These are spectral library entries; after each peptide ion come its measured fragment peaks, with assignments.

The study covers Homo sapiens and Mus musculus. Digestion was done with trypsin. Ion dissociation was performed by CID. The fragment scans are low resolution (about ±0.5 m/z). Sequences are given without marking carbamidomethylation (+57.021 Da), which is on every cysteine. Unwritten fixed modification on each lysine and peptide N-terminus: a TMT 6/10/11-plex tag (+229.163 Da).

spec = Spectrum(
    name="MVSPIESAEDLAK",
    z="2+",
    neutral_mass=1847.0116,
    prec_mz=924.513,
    mass_to_charge=[1288.34, 560.30, 1301.45, 1388.28, 962.37, 547.18, 886.52, 460.07, 1690.58, 361.04, 1389.35, 1487.36, 1302.39, 1289.33, 915.24, 376.23, 963.24, 1691.49, 447.23, 757.43, 1401.24, 1693.52, 1488.32, 1091.33, 892.53, 333.06, 675.29, 1472.25, 1473.24, 900.71, 1692.38, 1092.29, 1174.47, 901.86, 804.53, 1402.28, 561.42, 846.07, 909.98, 1173.44, 1073.53, 1689.55, 1042.65, 915.84, 1093.13, 432.14, 1077.98, 475.29, 903.43, 1490.46, 805.50, 888.64, 729.38, 950.47, 891.71, 875.28, 906.73, 362.11, 887.69, 548.05, 613.40, 1049.63, 529.53, 1083.10],
    rel_int=[100, 93, 90, 77, 50, 50, 46, 44, 44, 38, 38, 36, 36, 33, 26, 25, 22, 22, 20, 20, 19, 18, 18, 18, 18, 17, 17, 15, 15, 14, 14, 14, 14, 14, 14, 14, 14, 13, 13, 13, 12, 12, 11, 11, 11, 11, 10, 10, 10, 10, 10, 10, 10, 10, 10, 9, 9, 9, 9, 9, 9, 9, 9, 8],
    assignment=["b10", "y3", "y10", "y11", "y7", "b3", "b6", "b2", "", "b1", "y11 13C", "y12", "y10 13C", "b10 13C", "p-H2O 2+", "y1", "y7 13C", "", "y2", "b5", "", "", "y12 13C", "y8", "", "a1", "y4", "", "", "", "", "y8 13C", "", "", "y5", "", "y3 13C", "", "", "b9", "", "", "", "", "", "a2", "", "", "", "", "", "", "a5", "", "", "y6", "", "b1 13C", "b6 13C", "b3 13C", "", "", "", ""]
)
Confidence: near certain, 99%

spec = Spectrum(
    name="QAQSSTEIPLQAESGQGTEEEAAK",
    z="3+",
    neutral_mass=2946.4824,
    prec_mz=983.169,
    mass_to_charge=[1074.36, 1075.35, 938.02, 1287.17, 376.10, 1076.34, 1063.35, 937.16, 1499.10, 928.52, 811.23, 1064.36, 972.12, 1428.24, 962.25, 971.31, 1277.82, 1427.10, 742.68, 776.28, 1249.55, 1077.33, 647.35, 518.15, 943.56, 1612.42, 668.53, 961.38, 1413.27, 1251.70, 939.04, 659.45, 1248.43, 777.50, 447.16, 1613.28, 965.26, 905.48, 733.39, 1046.41, 1251.04, 929.35, 1285.30, 448.58, 1286.26, 807.90, 1284.33, 1045.35, 625.12, 539.38, 1078.12, 1161.21, 377.08, 1242.24, 812.16, 1356.29, 1007.40, 964.61, 1098.35, 1857.98, 963.40, 920.86, 1057.46, 1497.99],
    rel_int=[100, 59, 53, 39, 18, 17, 14, 14, 13, 13, 12, 12, 11, 11, 11, 10, 10, 10, 9, 8, 8, 8, 8, 7, 7, 7, 7, 7, 7, 6, 6, 6, 6, 5, 5, 5, 5, 5, 5, 5, 5, 5, 5, 5, 5, 4, 4, 4, 4, 4, 4, 4, 4, 4, 4, 4, 4, 4, 4, 4, 4, 4, 3, 3],
    assignment=["b8", "b8 13C", "", "", "y1", "", "y8", "y16 2+", "", "y16-H2O 2+", "", "y8 13C", "", "", "b17-H2O 2+", "b17 2+", "b23-H2O 2+ or b23-NH3 2+", "", "b12 2+", "y5", "", "", "y4", "y3", "", "", "", "b7", "", "", "", "", "y10", "", "y2", "", "", "", "", "", "", "", "", "", "", "", "", "y8-H2O", "", "", "", "", "y1 13C", "", "", "", "", "", "", "", "", "", "b8-NH3", ""]
)
Confidence: near certain, 99%

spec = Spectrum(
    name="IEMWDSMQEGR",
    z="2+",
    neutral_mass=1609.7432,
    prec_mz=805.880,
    mass_to_charge=[707.15, 794.11, 904.22, 784.18, 1020.96, 796.97, 472.27, 640.72, 991.58, 791.44, 789.81, 905.15, 785.21, 1022.12, 1009.29, 787.55, 790.61, 708.45, 359.07, 1186.77, 603.22, 1452.45, 990.06, 788.51, 1008.37, 1269.18, 1020.25, 1139.15, 778.30, 1064.35, 1251.32, 773.93, 1121.48, 1379.21, 343.27, 1453.48, 1454.21, 774.89, 1140.20, 1268.18, 1120.47, 764.07, 857.62, 1007.31, 1098.49, 798.00, 927.04, 682.92, 976.91, 1039.36, 910.91, 762.86, 1076.64, 963.86, 795.74, 843.10, 695.85, 1456.25, 779.49, 715.45, 769.99, 985.55, 833.99, 782.72],
    rel_int=[100, 73, 58, 56, 41, 37, 31, 29, 29, 28, 26, 24, 23, 23, 22, 21, 20, 20, 19, 18, 17, 16, 16, 16, 16, 16, 16, 15, 15, 15, 15, 15, 14, 14, 14, 14, 13, 12, 12, 12, 12, 12, 11, 11, 11, 11, 10, 10, 10, 10, 10, 10, 10, 10, 9, 9, 9, 9, 8, 8, 8, 8, 8, 8],
    assignment=["y6", "", "b5", "", "", "p-H2O 2+", "b2", "", "b6", "", "", "b5 13C", "", "", "", "", "", "", "", "", "b3", "", "", "", "y8", "", "", "", "", "", "", "", "", "", "b1", "", "", "", "", "", "", "", "", "", "", "", "", "", "", "", "", "", "", "", "", "", "", "", "", "", "", "", "", ""]
)
Confidence: near certain, 99%

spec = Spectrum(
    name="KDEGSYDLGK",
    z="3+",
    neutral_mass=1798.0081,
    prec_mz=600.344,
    mass_to_charge=[627.42, 822.75, 351.69, 546.26, 821.00, 591.40, 594.34, 433.24, 821.68, 683.93, 547.33, 661.24, 824.14, 416.08, 568.20, 812.59, 662.22, 569.52, 555.61, 488.11, 376.22, 1097.36, 582.38, 578.58, 570.31, 579.54, 712.47, 577.56, 473.97, 315.67, 550.15, 230.17, 785.30, 813.85, 618.19, 540.46, 377.26, 968.32, 584.68, 911.45, 588.17, 474.66, 567.37, 1098.24, 498.96, 786.05, 402.15, 733.55, 669.35, 568.83, 434.44, 969.37, 1079.27, 587.05, 351.01, 1096.32, 748.06, 580.37, 479.14, 479.79, 565.91, 303.31, 511.85, 1253.23],
    rel_int=[100, 45, 36, 33, 28, 25, 23, 20, 19, 15, 12, 12, 12, 11, 11, 11, 9, 8, 8, 8, 8, 7, 7, 7, 7, 7, 6, 6, 6, 6, 6, 5, 5, 5, 5, 5, 4, 4, 4, 4, 3, 3, 3, 3, 3, 3, 3, 3, 3, 3, 3, 3, 3, 3, 2, 2, 2, 2, 2, 2, 2, 2, 2, 2],
    assignment=["b7 2+", "", "b2 2+", "y3", "", "", "p-H2O 3+", "y2", "", "b8 2+", "y3 13C", "y4", "y5", "b3 2+ or y2-NH3", "", "", "", "b6 2+", "", "b5 2+", "y1", "y8", "", "", "", "", "b9 2+", "", "", "", "", "", "", "", "", "", "", "y7", "", "y6", "", "", "", "y8 13C", "", "", "", "", "", "", "", "y7 13C", "", "", "", "", "", "", "", "", "", "", "", ""]
)
Confidence: near certain, 99%

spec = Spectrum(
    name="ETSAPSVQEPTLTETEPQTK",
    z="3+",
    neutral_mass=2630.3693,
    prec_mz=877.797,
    mass_to_charge=[702.27, 703.57, 726.84, 956.63, 618.18, 866.41, 902.09, 901.12, 1158.39, 1159.44, 831.42, 932.32, 933.35, 785.88, 965.58, 957.42, 841.50, 1128.94, 1030.29, 737.52, 1029.24, 1470.14, 619.26, 1162.33, 735.94, 351.94, 1061.40, 579.54, 832.32, 728.62, 892.44, 1313.29, 1062.41, 842.51, 966.53, 1931.49, 857.35, 1469.12, 776.91, 1163.44, 754.42, 772.12, 1160.61, 477.27, 802.46, 684.25, 851.02, 833.03, 1312.22, 738.41, 1474.24, 1012.21, 1184.47, 1145.38, 1295.33, 883.35, 1296.04, 1031.39, 546.99, 580.60, 581.66, 729.72, 859.59, 935.30],
    rel_int=[100, 58, 52, 52, 41, 38, 38, 37, 35, 33, 33, 21, 19, 19, 18, 18, 17, 17, 15, 15, 14, 14, 13, 13, 11, 11, 11, 11, 11, 10, 10, 10, 10, 10, 9, 8, 8, 8, 7, 7, 7, 6, 6, 6, 6, 6, 6, 6, 6, 5, 5, 5, 5, 5, 5, 5, 5, 5, 5, 4, 4, 4, 4, 4],
    assignment=["y4", "", "b12-H2O 2+ or b12-NH3 2+", "b16-H2O 2+", "b4", "y13 2+", "", "b15 2+ or b7", "b9", "", "y5", "y6", "", "b13 2+", "b16 2+", "", "b14-H2O 2+", "b19 2+", "", "y11 2+", "b8", "", "b4 13C", "y8", "", "y4 2+", "y7", "b9 2+", "y5 13C", "y11-H2O 2+ or y11-NH3 2+", "b15-NH3 2+ or b15-H2O 2+", "", "", "", "", "", "", "", "b13-H2O 2+", "y8 13C", "", "", "", "y2", "", "y4-H2O", "", "", "", "", "", "b8-NH3", "", "y8-NH3", "", "b7-H2O", "", "", "b3", "", "", "", "", ""]
)
Confidence: near certain, 99%

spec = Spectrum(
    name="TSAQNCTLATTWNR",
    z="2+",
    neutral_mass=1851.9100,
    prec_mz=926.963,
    mass_to_charge=[917.88, 909.15, 904.96, 1168.25, 1176.45, 1522.22, 748.22, 896.03, 918.77, 1105.34, 891.60, 992.15, 1696.38, 1698.34, 1016.49, 905.81, 861.45, 1236.38, 919.43, 731.39, 418.15, 1678.51, 881.62, 1695.32, 900.88, 895.06, 1017.19, 863.17, 1277.26, 888.55, 892.43, 1122.56, 897.54, 330.98, 915.34, 1694.34, 1106.76, 941.94, 1660.02, 617.47, 1088.60, 1237.39, 790.94, 1363.86, 994.69, 837.54, 1680.39, 890.74, 1364.49, 1623.50, 599.18, 1022.44, 572.10, 1435.21, 1580.12, 332.11, 576.28, 677.45, 1246.47, 847.80, 1071.44, 1086.02, 836.80, 442.01],
    rel_int=[100, 63, 56, 44, 44, 42, 40, 39, 39, 32, 31, 30, 30, 30, 27, 25, 24, 24, 22, 22, 21, 21, 21, 21, 19, 19, 18, 17, 17, 16, 15, 15, 15, 14, 14, 14, 13, 13, 13, 13, 13, 12, 12, 12, 12, 12, 12, 11, 11, 11, 11, 11, 11, 11, 11, 11, 10, 10, 10, 10, 10, 10, 10, 10],
    assignment=["p-H2O 2+", "", "", "", "b9", "y13", "y6", "", "", "b8", "", "b7", "", "", "", "", "y7", "y10", "", "b5", "b2", "b13", "", "", "", "", "", "a6", "", "", "", "y9", "", "b1", "", "", "", "", "", "", "", "y10 13C", "", "", "", "", "", "", "y11", "", "b4-H2O", "", "", "", "", "", "y4", "", "", "", "", "", "", ""]
)
Confidence: near certain, 99%